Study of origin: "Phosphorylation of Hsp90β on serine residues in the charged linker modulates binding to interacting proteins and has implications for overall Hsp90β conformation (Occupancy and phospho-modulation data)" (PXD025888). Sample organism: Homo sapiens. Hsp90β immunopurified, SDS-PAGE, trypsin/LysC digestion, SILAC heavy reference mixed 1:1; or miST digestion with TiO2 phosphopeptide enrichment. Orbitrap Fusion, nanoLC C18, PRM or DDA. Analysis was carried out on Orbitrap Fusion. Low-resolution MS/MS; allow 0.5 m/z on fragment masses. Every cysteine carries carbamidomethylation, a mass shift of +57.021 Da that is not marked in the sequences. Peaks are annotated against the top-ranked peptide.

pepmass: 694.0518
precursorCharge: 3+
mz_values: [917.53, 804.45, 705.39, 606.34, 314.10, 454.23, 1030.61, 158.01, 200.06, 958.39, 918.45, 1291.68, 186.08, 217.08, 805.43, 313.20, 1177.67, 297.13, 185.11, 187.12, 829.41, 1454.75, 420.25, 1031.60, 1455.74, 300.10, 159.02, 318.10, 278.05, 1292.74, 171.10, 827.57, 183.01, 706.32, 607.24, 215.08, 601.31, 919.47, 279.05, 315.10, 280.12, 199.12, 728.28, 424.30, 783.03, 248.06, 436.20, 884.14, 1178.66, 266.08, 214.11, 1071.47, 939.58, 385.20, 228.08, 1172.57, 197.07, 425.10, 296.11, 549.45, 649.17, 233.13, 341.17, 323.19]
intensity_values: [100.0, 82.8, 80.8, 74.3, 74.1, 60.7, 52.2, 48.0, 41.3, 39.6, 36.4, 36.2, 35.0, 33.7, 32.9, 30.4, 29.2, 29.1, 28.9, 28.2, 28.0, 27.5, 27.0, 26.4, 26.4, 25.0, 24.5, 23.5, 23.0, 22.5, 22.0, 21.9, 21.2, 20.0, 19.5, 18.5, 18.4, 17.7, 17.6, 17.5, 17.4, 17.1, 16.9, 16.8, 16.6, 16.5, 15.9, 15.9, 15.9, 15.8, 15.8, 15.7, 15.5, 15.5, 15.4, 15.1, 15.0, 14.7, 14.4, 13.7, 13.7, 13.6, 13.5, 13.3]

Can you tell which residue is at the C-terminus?
Lysine, i.e. K.

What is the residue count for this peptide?
Peptide length = 18 residues.

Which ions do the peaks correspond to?
420.25 = y3 | 606.34 = y5 | 705.39 = y6 | 804.45 = y7 | 917.53 = y8 | 1030.61 = y9 | 1177.67 = y10 | 1291.68 = y11 | 1454.75 = y12 | 827.57 = y14^2 | 884.14 = y15^2 | 186.08 = b2 | 314.10 = b3 | 214.11 = b4^2 | 266.08 = y2-18 | 783.03 = y13-18^2 | 296.11 = b3-18 | 297.13 = b3-17 | 158.01 = a2 | 607.24 = y5 M+1 | 706.32 = y6 M+1 | 805.43 = y7 M+1 | 918.45 = y8 M+1 | 1031.60 = y9 M+1 | 1178.66 = y10 M+1 | 1292.74 = y11 M+1 | 1455.74 = y12 M+1

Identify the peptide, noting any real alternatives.
NAQLAQYNFILVVGEK(+8)EK(+8) (99%)

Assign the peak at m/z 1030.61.
The peak at m/z 1030.61 is assigned to y9, which represents the last 9 residues (ILVVGEKEK), charge 1+.